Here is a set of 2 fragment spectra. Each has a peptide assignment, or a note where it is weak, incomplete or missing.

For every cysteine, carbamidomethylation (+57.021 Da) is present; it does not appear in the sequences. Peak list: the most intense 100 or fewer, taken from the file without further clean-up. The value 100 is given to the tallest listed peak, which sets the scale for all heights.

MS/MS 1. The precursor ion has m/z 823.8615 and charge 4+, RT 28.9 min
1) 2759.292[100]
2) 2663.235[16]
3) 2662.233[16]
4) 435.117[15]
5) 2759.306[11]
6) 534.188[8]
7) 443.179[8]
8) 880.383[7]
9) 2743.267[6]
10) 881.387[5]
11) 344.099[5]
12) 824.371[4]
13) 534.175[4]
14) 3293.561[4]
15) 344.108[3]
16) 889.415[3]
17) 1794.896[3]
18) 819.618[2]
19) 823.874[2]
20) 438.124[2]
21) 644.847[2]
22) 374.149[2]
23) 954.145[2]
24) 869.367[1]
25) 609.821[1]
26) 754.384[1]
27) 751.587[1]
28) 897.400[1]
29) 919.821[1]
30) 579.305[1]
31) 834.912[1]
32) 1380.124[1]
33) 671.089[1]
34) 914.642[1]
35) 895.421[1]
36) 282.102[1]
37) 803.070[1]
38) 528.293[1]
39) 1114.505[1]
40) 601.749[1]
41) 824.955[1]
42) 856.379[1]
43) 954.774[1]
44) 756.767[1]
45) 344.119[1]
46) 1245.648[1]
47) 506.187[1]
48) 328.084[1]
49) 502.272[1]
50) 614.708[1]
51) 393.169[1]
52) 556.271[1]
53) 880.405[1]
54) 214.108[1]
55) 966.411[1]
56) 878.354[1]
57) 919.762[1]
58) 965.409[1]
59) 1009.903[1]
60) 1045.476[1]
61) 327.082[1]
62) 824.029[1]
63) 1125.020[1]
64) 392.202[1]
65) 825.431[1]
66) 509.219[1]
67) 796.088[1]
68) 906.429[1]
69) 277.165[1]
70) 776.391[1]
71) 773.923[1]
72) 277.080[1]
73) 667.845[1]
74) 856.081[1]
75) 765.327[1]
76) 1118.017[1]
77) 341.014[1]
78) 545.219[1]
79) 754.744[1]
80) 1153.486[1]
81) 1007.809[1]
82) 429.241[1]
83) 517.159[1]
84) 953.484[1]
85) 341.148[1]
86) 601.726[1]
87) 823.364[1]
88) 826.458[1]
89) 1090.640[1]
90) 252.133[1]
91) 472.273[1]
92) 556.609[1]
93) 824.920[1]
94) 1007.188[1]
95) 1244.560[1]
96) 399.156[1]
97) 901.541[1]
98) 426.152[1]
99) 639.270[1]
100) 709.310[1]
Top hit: CNCVPPGTYGNYDKCQCYASLTTHGGRR, tentative, 60%
Peak identities: 528.29 y10^2+; 609.82 y11^2+; 556.27 y14^3+; 1794.90 y15; 2662.23 y23; 2759.29 y24; 1380.12 y24^2+; 435.12 b3; 534.18 b4; 889.42 y15-NH3^2+; 517.16 b4-NH3; 506.19 a4; 819.62 p-NH3^4+; 556.61 y14^3+ iso1; 2663.24 y23 iso1

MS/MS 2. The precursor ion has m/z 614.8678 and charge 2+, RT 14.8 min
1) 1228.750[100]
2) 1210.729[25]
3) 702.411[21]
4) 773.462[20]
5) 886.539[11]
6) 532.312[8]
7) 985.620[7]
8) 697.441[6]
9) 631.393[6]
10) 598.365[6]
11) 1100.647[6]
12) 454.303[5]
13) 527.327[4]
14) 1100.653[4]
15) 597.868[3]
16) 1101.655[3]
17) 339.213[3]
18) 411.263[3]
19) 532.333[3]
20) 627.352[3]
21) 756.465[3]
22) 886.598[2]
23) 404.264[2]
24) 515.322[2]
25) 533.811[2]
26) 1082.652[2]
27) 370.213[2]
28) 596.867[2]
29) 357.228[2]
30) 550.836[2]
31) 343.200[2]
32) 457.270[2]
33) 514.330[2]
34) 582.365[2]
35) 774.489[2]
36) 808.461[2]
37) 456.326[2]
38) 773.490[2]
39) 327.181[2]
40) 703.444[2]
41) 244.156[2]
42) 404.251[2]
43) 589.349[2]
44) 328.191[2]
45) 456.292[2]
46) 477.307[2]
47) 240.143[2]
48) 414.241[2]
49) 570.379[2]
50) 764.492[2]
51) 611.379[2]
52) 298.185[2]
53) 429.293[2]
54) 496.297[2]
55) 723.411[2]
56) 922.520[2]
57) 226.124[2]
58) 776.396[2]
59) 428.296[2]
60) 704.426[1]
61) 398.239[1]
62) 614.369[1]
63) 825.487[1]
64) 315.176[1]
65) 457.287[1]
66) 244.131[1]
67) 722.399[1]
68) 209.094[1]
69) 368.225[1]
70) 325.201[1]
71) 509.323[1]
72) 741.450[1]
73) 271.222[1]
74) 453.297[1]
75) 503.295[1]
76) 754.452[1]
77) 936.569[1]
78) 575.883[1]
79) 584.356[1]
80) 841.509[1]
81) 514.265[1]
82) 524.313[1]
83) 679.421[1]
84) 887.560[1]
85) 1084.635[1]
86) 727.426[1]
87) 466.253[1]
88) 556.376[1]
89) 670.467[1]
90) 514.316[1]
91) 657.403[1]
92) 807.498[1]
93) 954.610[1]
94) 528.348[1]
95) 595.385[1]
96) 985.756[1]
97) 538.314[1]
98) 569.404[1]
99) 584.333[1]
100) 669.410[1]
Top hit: KDVIAAVQKEK, firm, 99%
Intensity explained: 31%
Order taken from the database: K9-K11
Peak identities: 404.25 y3; 532.31 y4; 631.39 y5; 702.41 y6; 773.46 y7; 886.54 y8; 985.62 y9; 1100.65 y10; 244.13 b2; 343.20 b3; 456.29 b4; 527.33 b5; 598.37 b6; 697.44 b7; 825.49 b8; 226.12 b2-H2O; 679.42 b7-H2O; 808.46 b8-NH3; 936.57 b9-NH3; 328.19 int. DVI; 370.21 int. AAVQ; 1101.66 y10 iso1

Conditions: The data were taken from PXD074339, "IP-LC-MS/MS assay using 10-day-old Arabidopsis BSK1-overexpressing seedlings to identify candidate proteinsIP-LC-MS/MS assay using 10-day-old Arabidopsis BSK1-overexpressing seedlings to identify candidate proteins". The biological source of the sample is Arabidopsis thaliana. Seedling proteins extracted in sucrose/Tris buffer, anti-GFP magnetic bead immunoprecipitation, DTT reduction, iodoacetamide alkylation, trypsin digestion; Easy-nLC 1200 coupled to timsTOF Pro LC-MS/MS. Experimental condition: material: seedlings; time: 10 days; extract: anti-GFP immunoprecipitation. Digestion enzyme: trypsin. Run on timsTOF Pro, fragmented with CID.